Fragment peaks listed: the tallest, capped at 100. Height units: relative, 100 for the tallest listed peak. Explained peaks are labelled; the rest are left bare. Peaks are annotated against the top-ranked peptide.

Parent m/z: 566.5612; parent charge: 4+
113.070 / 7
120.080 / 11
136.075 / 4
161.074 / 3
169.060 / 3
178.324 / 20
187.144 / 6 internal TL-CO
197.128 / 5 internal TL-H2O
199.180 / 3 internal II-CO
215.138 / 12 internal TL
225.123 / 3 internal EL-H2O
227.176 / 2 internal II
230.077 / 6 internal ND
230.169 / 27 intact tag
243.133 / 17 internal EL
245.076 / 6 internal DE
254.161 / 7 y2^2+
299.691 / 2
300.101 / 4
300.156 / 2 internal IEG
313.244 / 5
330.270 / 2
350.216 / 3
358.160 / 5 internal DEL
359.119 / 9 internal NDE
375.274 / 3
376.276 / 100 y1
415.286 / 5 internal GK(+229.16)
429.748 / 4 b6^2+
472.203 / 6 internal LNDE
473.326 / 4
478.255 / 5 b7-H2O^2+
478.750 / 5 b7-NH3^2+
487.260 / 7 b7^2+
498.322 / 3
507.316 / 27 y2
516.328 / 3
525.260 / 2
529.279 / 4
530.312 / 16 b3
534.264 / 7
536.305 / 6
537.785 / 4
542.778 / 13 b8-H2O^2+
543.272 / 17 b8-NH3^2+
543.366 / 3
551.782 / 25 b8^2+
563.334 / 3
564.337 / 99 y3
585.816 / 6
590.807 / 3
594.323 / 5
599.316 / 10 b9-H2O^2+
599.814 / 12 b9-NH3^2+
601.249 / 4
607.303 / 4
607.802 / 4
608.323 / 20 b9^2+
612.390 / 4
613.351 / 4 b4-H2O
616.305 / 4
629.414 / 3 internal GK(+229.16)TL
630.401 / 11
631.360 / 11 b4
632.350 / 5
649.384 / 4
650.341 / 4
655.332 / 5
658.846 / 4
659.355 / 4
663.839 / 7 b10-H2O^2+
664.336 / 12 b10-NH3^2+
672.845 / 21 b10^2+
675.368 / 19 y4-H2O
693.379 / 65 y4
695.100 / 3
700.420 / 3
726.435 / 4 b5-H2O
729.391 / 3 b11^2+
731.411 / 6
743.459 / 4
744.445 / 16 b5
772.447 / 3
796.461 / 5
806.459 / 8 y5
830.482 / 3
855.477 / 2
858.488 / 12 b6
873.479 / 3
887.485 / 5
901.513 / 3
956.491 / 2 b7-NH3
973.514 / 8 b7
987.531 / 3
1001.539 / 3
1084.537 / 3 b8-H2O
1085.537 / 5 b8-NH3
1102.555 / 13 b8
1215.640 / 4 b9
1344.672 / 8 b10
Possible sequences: {"DGK(+229.16)TLNDELEIIEGMK(+229.16)": "very high, 99%"}
Mods: a TMT 6/10/11-plex tag on K3 and a TMT 6/10/11-plex tag on K16; Chemical formula: C92[13C]8H169N21[15N]2O33S; Calculated monoisotopic mass: 2262.2183 Da; From protein: 60 kDa heat shock protein, mitochondrial (HSPD1, P10809); Position in protein: 203-218; Observed mass: 2262.216 Da; Order taken from the database: D1-K3

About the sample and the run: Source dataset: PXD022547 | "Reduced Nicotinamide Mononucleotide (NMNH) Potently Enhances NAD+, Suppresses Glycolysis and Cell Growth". The sample analysed here came from Homo sapiens. Sample conditions: material: cultured cells. Digestion: trypsin. Instrument used: Orbitrap Fusion Lumos. Fragmentation used: HCD.